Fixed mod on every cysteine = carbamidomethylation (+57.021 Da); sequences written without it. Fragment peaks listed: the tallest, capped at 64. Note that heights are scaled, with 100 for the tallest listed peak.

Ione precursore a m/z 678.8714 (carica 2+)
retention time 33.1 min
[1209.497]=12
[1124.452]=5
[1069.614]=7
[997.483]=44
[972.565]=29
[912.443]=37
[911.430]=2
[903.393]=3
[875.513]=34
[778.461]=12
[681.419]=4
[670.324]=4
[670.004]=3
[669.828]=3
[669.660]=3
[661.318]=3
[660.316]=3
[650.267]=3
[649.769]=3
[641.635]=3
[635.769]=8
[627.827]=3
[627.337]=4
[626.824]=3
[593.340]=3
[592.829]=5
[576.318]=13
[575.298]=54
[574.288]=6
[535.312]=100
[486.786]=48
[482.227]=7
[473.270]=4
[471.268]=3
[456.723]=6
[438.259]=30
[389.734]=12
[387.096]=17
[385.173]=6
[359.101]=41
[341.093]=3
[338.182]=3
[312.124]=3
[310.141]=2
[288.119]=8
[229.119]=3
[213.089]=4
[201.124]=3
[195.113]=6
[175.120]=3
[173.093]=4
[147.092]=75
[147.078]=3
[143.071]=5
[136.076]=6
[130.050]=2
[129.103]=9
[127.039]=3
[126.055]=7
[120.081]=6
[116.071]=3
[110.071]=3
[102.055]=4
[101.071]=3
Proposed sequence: TADPPPPPLPAER-(amid)
Chance of being right: 0.99
PTMs: amidation on the C-terminus
Elemental formula: C61H97N17O18
Monoisotopic mass: 1355.7197 Da
Error: +6.3 ppm
Bonds covered: 6 of 12
Protein: Beta-1,3-N-acetylglucosaminyltransferase lunatic fringe (LFNG, Q8NES3)
Position in protein: 25-37
Protein's organism: Homo sapiens
Observed mass: 1355.728 Da
Residues whose order the peaks leave open: T1-A2, P7-L9, P10-R13
Assignments: y4 = 471.268; y7 = 778.461; y7^2+ = 389.734; y8 = 875.513; y8^2+ = 438.259; y9 = 972.565; y9^2+ = 486.786; y10 = 1069.614; y10^2+ = 535.312; y11^2+ = 592.829; b2 = 173.093; b3 = 288.119; b4 = 385.173; b5 = 482.227; internal PP = 195.113; internal DP = 213.089; internal DPP = 310.141; immonium E = 102.055

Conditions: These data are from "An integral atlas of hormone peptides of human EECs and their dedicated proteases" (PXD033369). Sample organism: Homo sapiens. Conditions of this sample: genotype: wild type. Sample preparation did not include digestion with a protease. Which instrument? Orbitrap Exploris 480.